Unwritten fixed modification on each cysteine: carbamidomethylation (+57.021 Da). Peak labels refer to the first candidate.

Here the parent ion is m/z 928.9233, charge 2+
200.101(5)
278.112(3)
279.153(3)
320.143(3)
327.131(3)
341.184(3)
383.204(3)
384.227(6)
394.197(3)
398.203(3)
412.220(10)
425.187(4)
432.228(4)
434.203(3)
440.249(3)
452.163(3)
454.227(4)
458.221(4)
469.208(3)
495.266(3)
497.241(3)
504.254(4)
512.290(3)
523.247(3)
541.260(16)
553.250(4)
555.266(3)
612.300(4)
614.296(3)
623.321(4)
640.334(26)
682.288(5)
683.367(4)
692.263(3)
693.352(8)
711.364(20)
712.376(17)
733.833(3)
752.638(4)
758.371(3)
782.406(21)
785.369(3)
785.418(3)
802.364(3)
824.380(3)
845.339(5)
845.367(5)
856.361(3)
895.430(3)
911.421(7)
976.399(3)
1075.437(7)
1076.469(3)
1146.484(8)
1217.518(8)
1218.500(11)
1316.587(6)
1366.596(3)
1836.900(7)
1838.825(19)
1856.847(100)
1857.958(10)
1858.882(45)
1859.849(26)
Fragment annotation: y3 (425.187); y4 (553.250); y5 (682.288); y6 (845.367); y8 (1075.437); y9 (1146.484); y10 (1217.518); y11 (1316.587); y14^2 (802.364); b4 (341.184); b5 (412.220); b6 (541.260); b7 (640.334); b8 (711.364); b9 (782.406); b6-H2O (523.247); b8-H2O (693.352); a5 (384.227); parent (1856.847)
Proposed peptide: GPVSAEVAATEYEQM[Oxidation]MK (confidence 0.50); or GPVSAEVAATEYEQMM[Oxidation]K (confidence 0.50)
The peaks do not settle the modification site.
Protein match: Probable transaldolase (tal, Q57B82)

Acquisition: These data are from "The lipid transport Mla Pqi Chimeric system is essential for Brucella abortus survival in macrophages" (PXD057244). The sample is from Brucella abortus. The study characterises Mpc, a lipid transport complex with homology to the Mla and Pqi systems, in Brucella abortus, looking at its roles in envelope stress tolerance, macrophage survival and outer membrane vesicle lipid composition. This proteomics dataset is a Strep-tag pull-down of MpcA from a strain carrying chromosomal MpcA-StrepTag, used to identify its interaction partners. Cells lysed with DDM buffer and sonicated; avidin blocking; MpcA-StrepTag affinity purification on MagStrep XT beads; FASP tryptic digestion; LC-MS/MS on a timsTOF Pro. Experimental condition: material: cell lysate; extract: Strep-tag affinity pull-down of MpcA (MagStrep XT beads). Cleavage enzyme: trypsin. Source instrument: timsTOF Pro.